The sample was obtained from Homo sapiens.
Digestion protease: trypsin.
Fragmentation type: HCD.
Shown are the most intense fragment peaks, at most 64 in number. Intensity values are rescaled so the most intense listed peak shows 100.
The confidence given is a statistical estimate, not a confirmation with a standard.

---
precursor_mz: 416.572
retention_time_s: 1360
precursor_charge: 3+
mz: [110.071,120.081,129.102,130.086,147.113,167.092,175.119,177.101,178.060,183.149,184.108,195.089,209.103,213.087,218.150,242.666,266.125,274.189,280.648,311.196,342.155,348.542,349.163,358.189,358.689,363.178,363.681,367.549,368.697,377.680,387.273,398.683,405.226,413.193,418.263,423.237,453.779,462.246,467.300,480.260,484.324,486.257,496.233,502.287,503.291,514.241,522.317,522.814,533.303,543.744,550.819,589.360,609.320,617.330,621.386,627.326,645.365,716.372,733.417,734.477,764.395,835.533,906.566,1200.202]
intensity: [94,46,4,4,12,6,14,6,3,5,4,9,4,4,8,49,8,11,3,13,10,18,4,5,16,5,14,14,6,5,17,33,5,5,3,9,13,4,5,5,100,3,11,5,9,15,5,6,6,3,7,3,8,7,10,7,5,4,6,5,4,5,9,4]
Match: FGHATIHPLVR (confidence 99%)
Modifications: none
Bond coverage: 10 of 10
Protein: Thyroid peroxidase (TPO, P07202)
Stretches of unproven order: none
Fragment annotation: {"y4+": 484.324, "imm(H)": 110.071, "y4++": 242.666, "imm(F)": 120.081, "y9+++": 348.542, "y3+": 387.273, "b5+": 514.241, "y10+++": 367.549, "y1+": 175.119, "y5++": 311.196, "y8++": 453.779, "b5-H2O+": 496.233, "y2+": 274.189, "y5+": 621.386, "b3+": 342.155, "int(GH)": 195.089, "int(HATI)": 423.237, "y8+": 906.566, "b6-H2O+": 609.320, "int(GHA)": 266.125, "b6+": 627.326, "y10++": 550.819, "y9++ iso1": 522.814, "int(GH-CO)": 167.092, "a2+": 177.101, "y9++": 522.317, "y6+": 734.477, "b4+": 413.193, "y4-NH3+": 467.300, "int(HA)": 209.103, "b7+": 764.395, "y7++": 418.263}